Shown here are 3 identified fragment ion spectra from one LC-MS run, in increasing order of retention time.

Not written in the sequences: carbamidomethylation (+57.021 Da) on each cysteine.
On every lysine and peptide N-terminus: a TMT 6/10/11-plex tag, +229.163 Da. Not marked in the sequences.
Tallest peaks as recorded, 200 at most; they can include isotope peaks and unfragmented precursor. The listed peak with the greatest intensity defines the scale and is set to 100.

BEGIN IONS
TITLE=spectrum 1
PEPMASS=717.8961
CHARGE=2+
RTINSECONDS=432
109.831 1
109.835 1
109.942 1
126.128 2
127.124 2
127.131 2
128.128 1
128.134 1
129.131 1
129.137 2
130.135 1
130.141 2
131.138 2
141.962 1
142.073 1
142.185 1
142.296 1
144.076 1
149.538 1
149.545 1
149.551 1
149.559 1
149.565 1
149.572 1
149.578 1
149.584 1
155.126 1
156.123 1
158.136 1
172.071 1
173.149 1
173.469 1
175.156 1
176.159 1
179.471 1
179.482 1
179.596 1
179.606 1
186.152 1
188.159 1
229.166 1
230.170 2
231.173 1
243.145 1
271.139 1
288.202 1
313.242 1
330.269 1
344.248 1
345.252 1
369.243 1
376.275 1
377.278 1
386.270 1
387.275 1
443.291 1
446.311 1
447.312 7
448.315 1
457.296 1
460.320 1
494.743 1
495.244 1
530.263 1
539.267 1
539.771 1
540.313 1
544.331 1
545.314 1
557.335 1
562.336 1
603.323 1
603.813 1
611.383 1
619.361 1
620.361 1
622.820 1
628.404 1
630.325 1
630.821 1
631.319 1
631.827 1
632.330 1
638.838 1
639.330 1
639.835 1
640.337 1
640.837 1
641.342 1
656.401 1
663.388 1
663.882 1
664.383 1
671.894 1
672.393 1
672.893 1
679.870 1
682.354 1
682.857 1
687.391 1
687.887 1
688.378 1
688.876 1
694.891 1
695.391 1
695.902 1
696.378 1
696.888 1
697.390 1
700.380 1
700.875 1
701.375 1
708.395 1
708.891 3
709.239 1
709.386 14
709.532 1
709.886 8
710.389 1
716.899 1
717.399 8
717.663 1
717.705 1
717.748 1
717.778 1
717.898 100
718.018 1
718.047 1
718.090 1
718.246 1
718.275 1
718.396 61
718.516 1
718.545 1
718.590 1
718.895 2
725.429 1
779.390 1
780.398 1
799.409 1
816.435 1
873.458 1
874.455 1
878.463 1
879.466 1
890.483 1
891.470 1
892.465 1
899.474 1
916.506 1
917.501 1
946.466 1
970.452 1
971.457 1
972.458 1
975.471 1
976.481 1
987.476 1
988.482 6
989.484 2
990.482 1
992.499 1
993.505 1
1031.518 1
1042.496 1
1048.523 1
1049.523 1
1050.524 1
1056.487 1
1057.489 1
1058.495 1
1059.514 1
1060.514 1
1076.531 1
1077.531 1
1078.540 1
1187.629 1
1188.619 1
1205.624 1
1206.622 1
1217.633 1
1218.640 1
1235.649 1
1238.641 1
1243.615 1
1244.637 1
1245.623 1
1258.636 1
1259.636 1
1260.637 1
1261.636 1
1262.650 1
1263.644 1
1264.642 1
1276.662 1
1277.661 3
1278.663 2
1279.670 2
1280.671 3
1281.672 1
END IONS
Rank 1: RGNVCGDAK
P(correct): 99%
Lower-ranked matches: none
Backbone bonds with an ion: 8 of 8; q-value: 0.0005; Precursor neutral mass: 1433.778 Da; Residues whose order the peaks leave open: none
Fragment annotation: y1 at 376.275, y2 at 447.312, y3 at 562.336, y4 at 619.361, y5 at 779.390, y6 at 878.463, y7 at 992.499, y8 at 1049.523, b1 at 386.270, b2 at 443.291, b3 at 557.335, b4 at 656.401, b5 at 816.435, b6 at 873.458, b7 at 988.482, b7^2 at 494.743, b8 at 1059.514, b8^2 at 530.263, y3-H2O at 544.331, y3-NH3 at 545.314, y7-NH3 at 975.471, y8-H2O at 1031.518, b3-NH3 at 540.313, b5-NH3 at 799.409, b7-NH3 at 971.457, b8-NH3 at 1042.496, a4 at 628.404, precursor-H2O^2 at 708.891, precursor-NH3^2 at 709.386, precursor^2 at 717.898, internal GN-CO at 144.076, internal GN at 172.071, internal GNV at 271.139, intact tag at 230.170, reporter ion at 126.128, reporter ion at 127.124, reporter ion at 127.131, reporter ion at 128.128, reporter ion at 128.134, reporter ion at 129.131, reporter ion at 129.137, reporter ion at 130.135, reporter ion at 130.141, reporter ion at 131.138, intact tag 13C at 231.173, y1 13C at 377.278, b1 13C at 387.275, y2 13C at 448.315, b7^2 13C at 495.244, y4 13C at 620.361, precursor-NH3^2 13C at 709.886, precursor-NH3^2 13C2 at 710.389, y5 13C at 780.398, b6 13C at 874.455, y6 13C at 879.466, b7-NH3 13C at 972.458, y7-NH3 13C at 976.481, b7 13C at 989.484, b7 13C2 at 990.482, y7 13C at 993.505, y8 13C at 1050.524, b8 13C at 1060.514

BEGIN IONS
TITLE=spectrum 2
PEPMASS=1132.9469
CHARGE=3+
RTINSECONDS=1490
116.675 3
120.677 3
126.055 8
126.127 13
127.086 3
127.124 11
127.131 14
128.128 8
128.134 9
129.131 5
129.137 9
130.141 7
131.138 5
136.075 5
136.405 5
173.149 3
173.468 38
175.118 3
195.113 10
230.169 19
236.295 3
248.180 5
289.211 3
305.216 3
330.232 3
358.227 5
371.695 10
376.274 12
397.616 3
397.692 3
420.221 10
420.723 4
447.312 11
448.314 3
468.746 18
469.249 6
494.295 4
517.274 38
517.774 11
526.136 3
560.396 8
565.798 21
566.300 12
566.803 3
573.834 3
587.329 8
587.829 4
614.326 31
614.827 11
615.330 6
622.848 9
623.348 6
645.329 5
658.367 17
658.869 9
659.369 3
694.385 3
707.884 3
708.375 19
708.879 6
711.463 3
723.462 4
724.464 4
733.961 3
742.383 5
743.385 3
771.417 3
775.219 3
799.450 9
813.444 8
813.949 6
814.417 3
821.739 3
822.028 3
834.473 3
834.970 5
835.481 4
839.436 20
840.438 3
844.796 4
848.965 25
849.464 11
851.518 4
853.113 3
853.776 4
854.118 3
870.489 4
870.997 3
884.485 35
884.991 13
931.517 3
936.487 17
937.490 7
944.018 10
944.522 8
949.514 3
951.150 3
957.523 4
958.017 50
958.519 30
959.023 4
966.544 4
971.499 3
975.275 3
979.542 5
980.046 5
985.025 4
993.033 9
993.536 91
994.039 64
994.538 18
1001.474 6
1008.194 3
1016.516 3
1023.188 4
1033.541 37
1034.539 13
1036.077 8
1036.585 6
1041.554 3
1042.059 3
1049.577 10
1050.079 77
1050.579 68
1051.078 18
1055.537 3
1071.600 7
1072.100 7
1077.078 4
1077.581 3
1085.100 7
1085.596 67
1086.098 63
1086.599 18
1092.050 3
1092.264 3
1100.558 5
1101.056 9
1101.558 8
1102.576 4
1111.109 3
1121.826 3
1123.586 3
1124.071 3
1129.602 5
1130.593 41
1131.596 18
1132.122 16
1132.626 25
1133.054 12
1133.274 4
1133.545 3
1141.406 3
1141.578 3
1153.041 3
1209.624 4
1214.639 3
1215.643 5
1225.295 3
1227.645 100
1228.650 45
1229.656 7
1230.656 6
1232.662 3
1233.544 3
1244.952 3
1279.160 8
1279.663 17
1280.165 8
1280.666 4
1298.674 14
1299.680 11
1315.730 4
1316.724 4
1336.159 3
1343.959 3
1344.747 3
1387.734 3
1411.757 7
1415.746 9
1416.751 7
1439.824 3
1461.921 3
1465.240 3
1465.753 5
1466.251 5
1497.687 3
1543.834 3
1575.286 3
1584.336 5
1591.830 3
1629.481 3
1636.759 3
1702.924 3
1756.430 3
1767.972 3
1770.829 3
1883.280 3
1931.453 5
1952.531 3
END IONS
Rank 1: QQQEEEGKPLAAFALAPPPPPPPGSSAAR
P(correct): 99%
Lower-ranked matches: none
Backbone bonds with an ion: 17 of 28; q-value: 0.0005; Precursor neutral mass: 3395.819 Da; Residues whose order the peaks leave open: Q2-E6, G7-K8, P9-L10, P23-A28
Fragment annotation: y1 at 175.118, y7 at 645.329, y8 at 742.383, y8^2 at 371.695, y9 at 839.436, y9^2 at 420.221, y10 at 936.487, y10^2 at 468.746, y11 at 1033.541, y11^2 at 517.274, y12 at 1130.593, y12^2 at 565.798, y13 at 1227.645, y13^2 at 614.326, y14 at 1298.674, y15 at 1411.757, b1 at 358.227, b6 at 1001.474, b8 at 1415.746, b8^2 at 708.375, b10^2 at 813.444, b11^2 at 848.965, b12 at 1767.972, b12^2 at 884.485, b13^2 at 958.017, b14^2 at 993.536, b15^2 at 1050.079, b16^2 at 1085.596, y11-NH3 at 1016.516, y13-H2O at 1209.624, b14-NH3^2 at 985.025, b16-NH3^2 at 1077.078, a1 at 330.232, internal PP at 195.113, intact tag at 230.169, reporter ion at 126.127, reporter ion at 127.124, reporter ion at 127.131, reporter ion at 128.128, reporter ion at 128.134, reporter ion at 129.131, reporter ion at 129.137, reporter ion at 130.141, reporter ion at 131.138, y9^2 13C at 420.723, y10^2 13C at 469.249, y11^2 13C at 517.774, y12^2 13C at 566.300, y12^2 13C2 at 566.803, y13^2 13C at 614.827, y13^2 13C2 at 615.330, b8^2 13C at 708.879, y8 13C at 743.385, b10^2 13C at 813.949, y9 13C at 840.438, b11^2 13C at 849.464, b12^2 13C at 884.991, y10 13C at 937.490, b13^2 13C at 958.519, b13^2 13C2 at 959.023, b14^2 13C at 994.039, b14^2 13C2 at 994.538, y11 13C at 1034.539, b15^2 13C at 1050.579, b15^2 13C2 at 1051.078, b16-NH3^2 13C at 1077.581, b16^2 13C at 1086.098, b16^2 13C2 at 1086.599, y12 13C at 1131.596, y13 13C at 1228.650, y13 13C2 at 1229.656, y13 13C3 at 1230.656, y14 13C at 1299.680, b8 13C at 1416.751

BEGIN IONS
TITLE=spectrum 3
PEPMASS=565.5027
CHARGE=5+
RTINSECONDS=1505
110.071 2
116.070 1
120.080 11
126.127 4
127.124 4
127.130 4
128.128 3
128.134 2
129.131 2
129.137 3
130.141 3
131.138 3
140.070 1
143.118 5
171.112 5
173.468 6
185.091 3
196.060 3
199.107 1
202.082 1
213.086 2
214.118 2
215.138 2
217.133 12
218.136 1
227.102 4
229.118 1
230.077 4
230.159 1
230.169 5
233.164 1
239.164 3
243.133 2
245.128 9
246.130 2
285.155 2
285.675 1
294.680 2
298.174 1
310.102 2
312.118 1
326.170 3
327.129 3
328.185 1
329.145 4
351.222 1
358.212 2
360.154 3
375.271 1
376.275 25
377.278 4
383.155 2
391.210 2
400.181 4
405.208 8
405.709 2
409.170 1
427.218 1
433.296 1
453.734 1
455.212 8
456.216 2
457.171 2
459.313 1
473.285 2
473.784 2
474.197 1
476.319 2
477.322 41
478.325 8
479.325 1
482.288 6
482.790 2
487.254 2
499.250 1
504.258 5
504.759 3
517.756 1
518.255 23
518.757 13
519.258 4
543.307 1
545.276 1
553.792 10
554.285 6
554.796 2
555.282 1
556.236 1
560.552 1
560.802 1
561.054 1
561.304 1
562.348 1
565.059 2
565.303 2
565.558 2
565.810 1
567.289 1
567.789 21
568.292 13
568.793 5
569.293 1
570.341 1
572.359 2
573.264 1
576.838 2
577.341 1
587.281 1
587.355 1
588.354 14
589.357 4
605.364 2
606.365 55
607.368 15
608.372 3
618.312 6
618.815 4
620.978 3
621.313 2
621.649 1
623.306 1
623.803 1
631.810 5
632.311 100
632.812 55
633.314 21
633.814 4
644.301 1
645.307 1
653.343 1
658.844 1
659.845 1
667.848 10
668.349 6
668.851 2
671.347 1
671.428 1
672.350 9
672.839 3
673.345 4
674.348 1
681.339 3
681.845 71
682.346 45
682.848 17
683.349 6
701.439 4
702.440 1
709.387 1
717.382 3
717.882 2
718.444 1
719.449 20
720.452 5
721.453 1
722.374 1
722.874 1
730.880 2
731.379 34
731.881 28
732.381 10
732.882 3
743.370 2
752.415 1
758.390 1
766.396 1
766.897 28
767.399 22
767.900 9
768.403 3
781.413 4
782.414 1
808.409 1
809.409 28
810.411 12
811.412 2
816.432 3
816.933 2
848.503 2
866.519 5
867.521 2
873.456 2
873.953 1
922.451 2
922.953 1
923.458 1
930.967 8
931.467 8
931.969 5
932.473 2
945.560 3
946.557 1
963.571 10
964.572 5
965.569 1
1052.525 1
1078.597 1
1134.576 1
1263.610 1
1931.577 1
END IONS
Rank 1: NAQEHPEVEVVAVNDPFIETK
P(correct): 99%
Lower-ranked matches: none
Backbone bonds with an ion: 18 of 20; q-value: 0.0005; Precursor neutral mass: 2822.477 Da; Residues whose order the peaks leave open: N1-Q3
Fragment annotation: y1 at 376.275, y2 at 477.322, y2^2 at 239.164, y3 at 606.365, y4 at 719.449, y5 at 866.519, y6 at 963.571, y6^2 at 482.288, y7 at 1078.597, b3 at 543.307, b4 at 672.350, b5 at 809.409, b5^2 at 405.208, b6^2 at 453.734, b7^2 at 518.255, b8 at 1134.576, b8^2 at 567.789, b9 at 1263.610, b9^2 at 632.311, b10^2 at 681.845, b11^2 at 731.379, b12^2 at 766.897, b13^2 at 816.432, b14^2 at 873.456, b15^2 at 930.967, y2-H2O at 459.313, y2-H2O^2 at 230.159, y3-H2O at 588.354, y3-H2O^2 at 294.680, y4-H2O at 701.439, y4-H2O^2 at 351.222, y5-H2O at 848.503, y6-H2O at 945.560, y6-H2O^2 at 473.285, b9-H2O^2 at 623.306, b9-NH3^2 at 623.803, b10-H2O^2 at 672.839, b11-H2O^2 at 722.374, b12-NH3^2 at 758.390, b15-NH3^2 at 922.451, a5 at 781.413, internal VA-CO at 143.118, internal VA at 171.112, internal DP-CO at 185.091, internal PE-CO at 199.107, internal ND-CO at 202.082, internal DP at 213.086, internal VN at 214.118, internal IE-CO at 215.138, internal PF-CO at 217.133, internal PE at 227.102, internal EV at 229.118, internal ND at 230.077, internal IE at 243.133, internal PF at 245.128, internal AVN at 285.155, internal PEV at 326.170, internal NDP at 327.129, internal VEV at 328.185, internal AQE at 329.145, internal PFI at 358.212, internal DPF at 360.154, internal AVND at 400.181, internal PEVE at 455.212, internal NDPF at 474.197, internal PFIE at 487.254, immonium H at 110.071, immonium F at 120.080, intact tag at 230.169, reporter ion at 126.127, reporter ion at 127.124, reporter ion at 127.130, reporter ion at 128.128, reporter ion at 128.134, reporter ion at 129.131, reporter ion at 129.137, reporter ion at 130.141, reporter ion at 131.138, internal PF-CO 13C at 218.136, internal PF 13C at 246.130, y1 13C at 377.278, b5^2 13C at 405.709, internal PEVE 13C at 456.216, y6-H2O^2 13C at 473.784, y2 13C at 478.325, y2 13C2 at 479.325, y6^2 13C at 482.790, b7^2 13C at 518.757, b7^2 13C2 at 519.258, b8^2 13C at 568.292, b8^2 13C2 at 568.793, b8^2 13C3 at 569.293, y3-H2O 13C at 589.357, y3 13C at 607.368, y3 13C2 at 608.372, b9^2 13C at 632.812, b9^2 13C2 at 633.314, b9^2 13C3 at 633.814, b10-H2O^2 13C at 673.345, b10^2 13C at 682.346, b10^2 13C2 at 682.848, b10^2 13C3 at 683.349, y4-H2O 13C at 702.440, y4 13C at 720.452, y4 13C2 at 721.453, b11-H2O^2 13C at 722.874, b11^2 13C at 731.881, b11^2 13C2 at 732.381, b11^2 13C3 at 732.882, b12^2 13C at 767.399, b12^2 13C2 at 767.900, b12^2 13C3 at 768.403, a5 13C at 782.414, b5 13C at 810.411, b5 13C2 at 811.412, b13^2 13C at 816.933, y5 13C at 867.521, b14^2 13C at 873.953, b15-NH3^2 13C at 922.953, b15-NH3^2 13C2 at 923.458, b15^2 13C at 931.467, b15^2 13C2 at 931.969, b15^2 13C3 at 932.473, y6-H2O 13C at 946.557, y6 13C at 964.572, y6 13C2 at 965.569

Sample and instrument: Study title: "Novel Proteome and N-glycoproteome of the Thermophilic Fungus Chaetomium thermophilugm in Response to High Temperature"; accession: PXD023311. The sample comes from Thermochaetoides thermophila. Experimental condition: strain: CGMCC 3.17990; material: mycelium; medium: CCM medium; time: 3 days growth; temperature: 30, 50 and 55 °C mixed in one TMT set; fraction: 5. The enzyme used for digestion was trypsin. Precursors were fragmented using HCD; instrument: Q Exactive Plus.